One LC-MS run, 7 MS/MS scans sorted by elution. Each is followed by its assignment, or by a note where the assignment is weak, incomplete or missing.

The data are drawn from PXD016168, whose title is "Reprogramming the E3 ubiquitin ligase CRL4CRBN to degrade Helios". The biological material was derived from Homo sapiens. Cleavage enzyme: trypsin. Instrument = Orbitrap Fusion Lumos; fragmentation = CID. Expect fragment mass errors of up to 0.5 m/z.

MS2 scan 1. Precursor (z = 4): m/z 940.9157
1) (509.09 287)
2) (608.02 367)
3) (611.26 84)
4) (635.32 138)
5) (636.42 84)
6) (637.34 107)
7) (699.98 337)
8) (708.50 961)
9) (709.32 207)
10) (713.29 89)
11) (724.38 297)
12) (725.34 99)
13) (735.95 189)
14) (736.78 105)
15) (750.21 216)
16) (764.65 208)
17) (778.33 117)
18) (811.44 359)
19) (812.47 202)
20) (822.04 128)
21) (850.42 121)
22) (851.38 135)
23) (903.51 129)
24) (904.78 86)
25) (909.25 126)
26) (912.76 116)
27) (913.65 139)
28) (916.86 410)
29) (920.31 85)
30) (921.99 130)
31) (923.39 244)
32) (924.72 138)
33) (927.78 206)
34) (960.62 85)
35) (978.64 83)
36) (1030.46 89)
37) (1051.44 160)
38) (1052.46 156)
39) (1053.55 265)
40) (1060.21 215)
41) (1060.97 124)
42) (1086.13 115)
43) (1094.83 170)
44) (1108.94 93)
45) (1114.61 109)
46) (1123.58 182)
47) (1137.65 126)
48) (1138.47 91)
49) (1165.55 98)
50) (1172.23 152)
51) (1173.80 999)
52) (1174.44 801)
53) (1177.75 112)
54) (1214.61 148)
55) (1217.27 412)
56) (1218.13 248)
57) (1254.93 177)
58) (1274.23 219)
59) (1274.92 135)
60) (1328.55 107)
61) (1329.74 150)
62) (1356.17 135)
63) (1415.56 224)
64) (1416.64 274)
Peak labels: 509.09 [y5] | 637.34 [y6] | 724.38 [y7] | 811.44 [y8] | 778.33 [y15++] | 903.51 [y17++] | 960.62 [y18++] | 1173.80 [y23++] | 1274.23 [y25++] | 635.32 [b4] | 850.42 [b6] | 1051.44 [b8] | 1214.61 [b9] | 608.02 [b9++] | 1328.55 [b10] | 1415.56 [b11] | 708.50 [b11++] | 978.64 [b17++] | 1060.21 [b18++] | 920.31 [b7-NH3] | 1217.27 [y11 or y24++] | 725.34 [y7 isotope] | 812.47 [y8 isotope]
Best match: (+229.16)-QGGYSQSNYNSPGSGQNYSGPPSS(+27.99)YQSSQGGYGR
Posterior probability: 40%
Also possible: (+229.16)-QGGYSQSNYNSPGSGQNYSGPPS(+27.99)SYQSSQGGYGR 25%; (+229.16)-QGGYSQSNYNSPGSGQNYS(+27.99)GPPSSYQSSQGGYGR 20%; something else 15%
The site of the modification is ambiguous.
Protein's organism: Homo sapiens

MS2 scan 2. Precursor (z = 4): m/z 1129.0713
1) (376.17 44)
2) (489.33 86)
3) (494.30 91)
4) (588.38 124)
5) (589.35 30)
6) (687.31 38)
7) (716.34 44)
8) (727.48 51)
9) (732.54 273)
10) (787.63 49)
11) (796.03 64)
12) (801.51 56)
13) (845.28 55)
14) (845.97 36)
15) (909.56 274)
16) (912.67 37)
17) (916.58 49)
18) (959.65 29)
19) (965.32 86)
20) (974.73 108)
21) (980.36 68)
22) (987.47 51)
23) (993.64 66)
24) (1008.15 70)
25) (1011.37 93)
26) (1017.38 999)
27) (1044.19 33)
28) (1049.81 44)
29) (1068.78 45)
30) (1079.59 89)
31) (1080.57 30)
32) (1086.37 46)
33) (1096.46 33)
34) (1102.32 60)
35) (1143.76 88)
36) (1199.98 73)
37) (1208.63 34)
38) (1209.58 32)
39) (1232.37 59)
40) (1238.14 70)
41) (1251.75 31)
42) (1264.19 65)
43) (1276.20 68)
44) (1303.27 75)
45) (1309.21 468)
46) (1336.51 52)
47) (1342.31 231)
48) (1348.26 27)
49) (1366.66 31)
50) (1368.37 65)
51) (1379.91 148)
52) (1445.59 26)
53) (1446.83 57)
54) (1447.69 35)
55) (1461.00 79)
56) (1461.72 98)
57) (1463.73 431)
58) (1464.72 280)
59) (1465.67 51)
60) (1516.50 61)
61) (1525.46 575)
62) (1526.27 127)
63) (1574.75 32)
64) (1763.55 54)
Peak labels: 376.17 [y1] | 489.33 [y2] | 588.38 [y3] | 687.31 [y4] | 801.51 [y5] | 916.58 [y6] | 1079.59 [y7] | 1208.63 [y8] | 1366.66 [y10] | 1463.73 [y11] | 732.54 [y11++] | 1264.19 [y21++] | 1348.26 [y23++] | 1763.55 [y31++] | 716.34 [b5] | 987.47 [b7] | 494.30 [b7++] | 727.48 [b12++] | 796.03 [b13++] | 909.56 [b15++] | 993.64 [b17++] | 1086.37 [b19++] | 1368.37 [b25++] | 974.73 [b26+++] | 1525.46 [b27++] | 1017.38 [b27+++] | 1309.21 [b35+++] | 1342.31 [b36+++] | 1446.83 [y11-NH3] | 1574.75 [y12-NH3] | 1011.37 [b27-H2O+++] | 1143.76 [b20++ or y30+++] | 1379.91 [b37+++ or y37-H2O+++] | 589.35 [y3 isotope] | 1080.57 [y7 isotope] | 1209.58 [y8 isotope] | 1447.69 [y11-NH3 isotope] | 1464.72 [y11 isotope]
Best match: (+229.16)-QATADRDPAGLQHVQPAGQDFSASGWQPGTEYDNVVLK(+229.16) as its M+1 isotope
Posterior probability: 98%
Formula: C192[13C]8H305N53[15N]2O64 | Calculated mass: 4511.2511 Da | Explained intensity: 78% | Protein's organism: Homo sapiens | Order not fixed by the main ion series: Q1-D5, R6-D7, P8-Q12, V14-Q15, P16-A17, G18-Q19, D20-G25, G29-T30

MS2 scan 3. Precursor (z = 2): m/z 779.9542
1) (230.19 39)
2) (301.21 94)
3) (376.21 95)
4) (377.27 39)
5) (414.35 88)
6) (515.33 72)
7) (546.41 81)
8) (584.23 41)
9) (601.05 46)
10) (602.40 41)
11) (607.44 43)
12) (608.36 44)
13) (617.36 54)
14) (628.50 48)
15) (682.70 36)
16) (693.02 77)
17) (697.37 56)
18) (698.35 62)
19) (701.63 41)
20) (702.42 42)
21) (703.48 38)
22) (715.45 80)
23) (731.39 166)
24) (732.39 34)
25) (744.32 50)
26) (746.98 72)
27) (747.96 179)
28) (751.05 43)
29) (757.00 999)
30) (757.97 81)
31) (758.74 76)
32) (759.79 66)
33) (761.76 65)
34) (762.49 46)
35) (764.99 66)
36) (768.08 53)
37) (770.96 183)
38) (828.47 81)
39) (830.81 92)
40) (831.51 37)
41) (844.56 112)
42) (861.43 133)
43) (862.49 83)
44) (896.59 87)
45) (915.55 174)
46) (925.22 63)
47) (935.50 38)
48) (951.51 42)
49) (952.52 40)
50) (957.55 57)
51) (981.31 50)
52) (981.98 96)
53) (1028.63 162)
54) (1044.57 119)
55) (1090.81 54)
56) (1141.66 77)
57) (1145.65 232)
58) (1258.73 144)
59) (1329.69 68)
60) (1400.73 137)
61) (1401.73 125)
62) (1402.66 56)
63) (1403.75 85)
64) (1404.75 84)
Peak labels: 715.45 [y6] | 828.47 [y7] | 957.55 [y8] | 1044.57 [y9] | 1145.65 [y10] | 1258.73 [y11] | 301.21 [b1] | 414.35 [b2] | 515.33 [b3] | 602.40 [b4] | 731.39 [b5] | 844.56 [b6] | 915.55 [b7] | 1028.63 [b8] | 1141.66 [b9] | 697.37 [y6-H2O] | 698.35 [y6-NH3] | 584.23 [b4-H2O] | 770.96 [precursor-H2O++] | 732.39 [b5 isotope]
Best match: (+229.16)-ALTSEIALLQS(+27.99)R
Posterior probability: 85%
Also possible: something else 15%
Formula: C65[13C]4H120N17[15N]O22 | Calculated mass: 1557.8929 Da | Explained intensity: 35% | Protein's organism: Homo sapiens | Order not fixed by the main ion series: Q10-R12

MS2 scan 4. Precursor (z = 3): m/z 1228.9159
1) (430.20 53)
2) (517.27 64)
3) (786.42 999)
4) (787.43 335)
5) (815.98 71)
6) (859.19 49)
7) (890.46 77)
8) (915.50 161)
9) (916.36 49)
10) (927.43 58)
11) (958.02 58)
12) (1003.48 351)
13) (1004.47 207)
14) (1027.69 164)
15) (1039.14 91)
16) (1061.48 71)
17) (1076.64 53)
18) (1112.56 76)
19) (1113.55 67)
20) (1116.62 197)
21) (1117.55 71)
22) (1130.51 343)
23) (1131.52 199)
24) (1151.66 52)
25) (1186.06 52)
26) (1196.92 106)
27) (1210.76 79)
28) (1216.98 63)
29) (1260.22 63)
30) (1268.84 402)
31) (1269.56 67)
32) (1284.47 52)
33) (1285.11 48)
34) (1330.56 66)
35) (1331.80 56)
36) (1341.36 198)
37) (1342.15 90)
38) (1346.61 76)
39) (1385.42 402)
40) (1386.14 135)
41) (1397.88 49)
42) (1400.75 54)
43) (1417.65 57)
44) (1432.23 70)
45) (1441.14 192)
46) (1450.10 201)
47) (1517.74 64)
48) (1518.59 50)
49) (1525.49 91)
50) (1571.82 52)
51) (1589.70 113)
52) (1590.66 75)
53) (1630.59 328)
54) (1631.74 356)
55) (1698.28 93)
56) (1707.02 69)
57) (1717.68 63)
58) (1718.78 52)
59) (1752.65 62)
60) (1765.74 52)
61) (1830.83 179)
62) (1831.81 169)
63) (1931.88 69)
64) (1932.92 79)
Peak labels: 430.20 [y4] | 517.27 [y5] | 786.42 [y8] | 915.50 [y9] | 1130.51 [y11] | 1330.56 [y13] | 1417.65 [y14] | 1589.70 [y16] | 1752.65 [y17] | 927.43 [y18++] | 1027.69 [y20++] | 1284.47 [y25++] | 1341.36 [y26++] | 1397.88 [y27++] | 890.46 [b6] | 1003.48 [b7] | 1116.62 [b8] | 1517.74 [b12] | 1630.59 [b13] | 1717.68 [b14] | 1830.83 [b15] | 1931.88 [b16] | 1076.64 [b18++] | 1385.42 [b24++] | 1450.10 [b25++] | 1707.02 [b31++] | 1112.56 [y11-H2O] | 1400.75 [y14-NH3] | 1039.14 [b17-H2O++] | 1268.84 [b22-H2O++] | 1441.14 [b25-H2O++ or b25-NH3++] | 1698.28 [b31-H2O++ or b31-NH3++] | 787.43 [y8 isotope] | 916.36 [y9 isotope] | 1004.47 [b7 isotope] | 1117.55 [b8 isotope] | 1131.52 [y11 isotope] | 1518.59 [b12 isotope] | 1590.66 [y16 isotope] | 1631.74 [b13 isotope] | 1718.78 [b14 isotope] | 1831.81 [b15 isotope] | 1932.92 [b16 isotope]
Best match: (+229.16)-DDDSDLILNDGDISLTYGDSTVNTEPATSSAPR as its M+1 isotope
Posterior probability: 98%
Formula: C150[13C]4H244N39[15N]O64 | Calculated mass: 3682.7173 Da | Explained intensity: 83% | Protein's organism: Homo sapiens | Order not fixed by the main ion series: D1-L6, N9-D12, T21-V22, N23-T24, P26-T28, S30-A31, P32-R33

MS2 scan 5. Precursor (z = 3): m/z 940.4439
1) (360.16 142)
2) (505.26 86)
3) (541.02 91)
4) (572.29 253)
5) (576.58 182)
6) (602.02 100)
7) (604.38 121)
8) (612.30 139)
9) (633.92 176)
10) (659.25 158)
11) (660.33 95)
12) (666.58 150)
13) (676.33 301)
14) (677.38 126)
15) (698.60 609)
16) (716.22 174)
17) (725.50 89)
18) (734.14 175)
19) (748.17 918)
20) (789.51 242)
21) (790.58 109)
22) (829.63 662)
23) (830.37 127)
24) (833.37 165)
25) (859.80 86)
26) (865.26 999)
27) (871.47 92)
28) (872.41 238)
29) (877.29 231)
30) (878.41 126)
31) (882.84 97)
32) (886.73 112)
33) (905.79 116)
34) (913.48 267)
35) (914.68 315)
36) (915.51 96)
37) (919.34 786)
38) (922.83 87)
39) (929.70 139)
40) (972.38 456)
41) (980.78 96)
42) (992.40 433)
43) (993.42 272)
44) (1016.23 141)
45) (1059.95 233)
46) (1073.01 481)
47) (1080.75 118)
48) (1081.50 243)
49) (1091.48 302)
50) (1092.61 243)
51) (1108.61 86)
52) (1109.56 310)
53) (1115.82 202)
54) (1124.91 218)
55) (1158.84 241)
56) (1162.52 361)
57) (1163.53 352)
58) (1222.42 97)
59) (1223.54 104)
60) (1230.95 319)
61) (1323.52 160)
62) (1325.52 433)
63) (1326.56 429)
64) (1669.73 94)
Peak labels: 360.16 [y3] | 572.29 [y5] | 659.25 [y6] | 877.29 [y7] | 992.40 [y8] | 1091.48 [y9] | 1162.52 [y10] | 1325.52 [y11] | 1016.23 [y18++] | 676.33 [b4] | 789.51 [b5] | 541.02 [b8++] | 576.58 [b9++] | 633.92 [b10++] | 698.60 [b11++] | 748.17 [b12++] | 829.63 [b13++] | 865.26 [b14++] | 914.68 [b15++] | 972.38 [b16++] | 1081.50 [b17++] | 1124.91 [b18++] | 1230.95 [b20++] | 1323.52 [b22++] | 677.38 [b4 isotope] | 790.58 [b5 isotope] | 878.41 [y7 isotope] | 993.42 [y8 isotope] | 1092.61 [y9 isotope] | 1326.56 [y11 isotope]
Best match: (+229.16)-LAM(+15.99)DLPGHADEVYAVDW(+31.99)SPDGQR
Posterior probability: 90%
Formula: C119[13C]4H184N31[15N]O42S | Calculated mass: 2818.3071 Da | Explained intensity: 62% | Protein's organism: Homo sapiens | Order not fixed by the main ion series: L1-D4, P6-H8, P19-D20, G21-Q22

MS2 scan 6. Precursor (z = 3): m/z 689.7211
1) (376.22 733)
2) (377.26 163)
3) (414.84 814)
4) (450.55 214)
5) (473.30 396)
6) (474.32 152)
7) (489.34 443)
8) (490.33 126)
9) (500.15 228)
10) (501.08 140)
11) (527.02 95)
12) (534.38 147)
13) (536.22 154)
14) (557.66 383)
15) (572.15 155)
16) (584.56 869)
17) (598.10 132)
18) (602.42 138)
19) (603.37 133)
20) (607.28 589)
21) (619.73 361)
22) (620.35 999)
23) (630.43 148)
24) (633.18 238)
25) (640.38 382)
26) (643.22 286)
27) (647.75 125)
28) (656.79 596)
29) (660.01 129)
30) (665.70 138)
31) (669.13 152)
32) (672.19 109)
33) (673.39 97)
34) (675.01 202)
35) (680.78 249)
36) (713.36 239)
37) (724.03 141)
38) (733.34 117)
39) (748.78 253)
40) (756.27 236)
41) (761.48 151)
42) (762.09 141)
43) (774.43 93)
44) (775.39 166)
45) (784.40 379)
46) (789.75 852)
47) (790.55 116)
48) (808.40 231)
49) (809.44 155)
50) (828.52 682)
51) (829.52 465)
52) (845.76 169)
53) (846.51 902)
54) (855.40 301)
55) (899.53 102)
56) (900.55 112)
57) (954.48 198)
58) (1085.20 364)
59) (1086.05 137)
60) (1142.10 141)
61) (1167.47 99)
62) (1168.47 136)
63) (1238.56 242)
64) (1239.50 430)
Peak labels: 376.22 [y1] | 489.34 [y2] | 602.42 [y3] | 828.52 [y5] | 414.84 [y5++] | 899.53 [y6] | 450.55 [y6++] | 500.15 [y7++] | 808.40 [b5] | 1167.47 [b8] | 584.56 [b8++] | 1238.56 [b9] | 619.73 [b9++] | 789.75 [b12++] | 713.36 [y4-H2O] | 724.03 [b11-H2O++] | 845.76 [y13++ or b13++] | 490.33 [y2 isotope] | 809.44 [b5 isotope] | 829.52 [y5 isotope]
Best match: (+229.16)-M(+15.99)C(+57.02)GTLPYVAPELLK(+229.16) as its M+1 isotope
Posterior probability: 99%
Formula: C88[13C]8H158N18[15N]2O25S2 | Calculated mass: 2065.1358 Da | Explained intensity: 40% | Protein's organism: Homo sapiens | Order not fixed by the main ion series: M1-L5, P6-Y7, P10-E11

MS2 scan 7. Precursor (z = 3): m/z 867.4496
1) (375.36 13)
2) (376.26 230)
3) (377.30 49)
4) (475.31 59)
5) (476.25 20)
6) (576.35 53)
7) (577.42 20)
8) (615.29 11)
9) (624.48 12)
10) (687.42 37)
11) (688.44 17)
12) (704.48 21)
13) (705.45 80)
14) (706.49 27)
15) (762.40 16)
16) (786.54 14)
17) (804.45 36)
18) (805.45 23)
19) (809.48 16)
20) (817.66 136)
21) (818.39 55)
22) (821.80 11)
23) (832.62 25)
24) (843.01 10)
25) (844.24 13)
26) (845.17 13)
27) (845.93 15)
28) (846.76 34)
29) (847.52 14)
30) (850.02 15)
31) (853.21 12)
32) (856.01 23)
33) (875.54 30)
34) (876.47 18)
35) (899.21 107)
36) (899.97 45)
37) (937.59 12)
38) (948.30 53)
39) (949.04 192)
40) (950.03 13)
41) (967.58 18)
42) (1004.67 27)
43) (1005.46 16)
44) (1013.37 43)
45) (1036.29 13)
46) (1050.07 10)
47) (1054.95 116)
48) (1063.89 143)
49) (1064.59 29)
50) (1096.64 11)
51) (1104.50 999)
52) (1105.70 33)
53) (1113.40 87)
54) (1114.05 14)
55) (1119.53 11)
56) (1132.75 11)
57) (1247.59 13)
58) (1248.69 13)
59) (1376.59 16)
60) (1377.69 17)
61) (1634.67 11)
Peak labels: 376.26 [y1] | 475.31 [y2] | 576.35 [y3] | 705.45 [y4] | 804.45 [y5] | 875.54 [b5] | 1004.67 [b6] | 1247.59 [b8] | 817.66 [b11++] | 899.21 [b12++] | 948.30 [b13++] | 1063.89 [b15++] | 687.42 [y4-H2O] | 1104.50 [b16-H2O++] | 1054.95 [b15-H2O++ or b15-NH3++] | 377.30 [y1 isotope] | 476.25 [y2 isotope] | 577.42 [y3 isotope] | 688.44 [y4-H2O isotope] | 706.49 [y4 isotope] | 805.45 [y5 isotope] | 876.47 [b5 isotope] | 1248.69 [b8 isotope]
Best match: (+229.16)-QAWFIENEEQEYVQ(+0.98)TVK(+229.16)
Posterior probability: 90%
Also possible: (+229.16)-QAWFIEN(+0.98)EEQEYVQTVK(+229.16) 5%
The site of the modification is ambiguous.
Formula: C113[13C]8H180N24[15N]2O37 | Calculated mass: 2599.3212 Da | Explained intensity: 71% | Protein's organism: Homo sapiens | Order not fixed by the main ion series: Q1-I5, N7-E8, E9-E11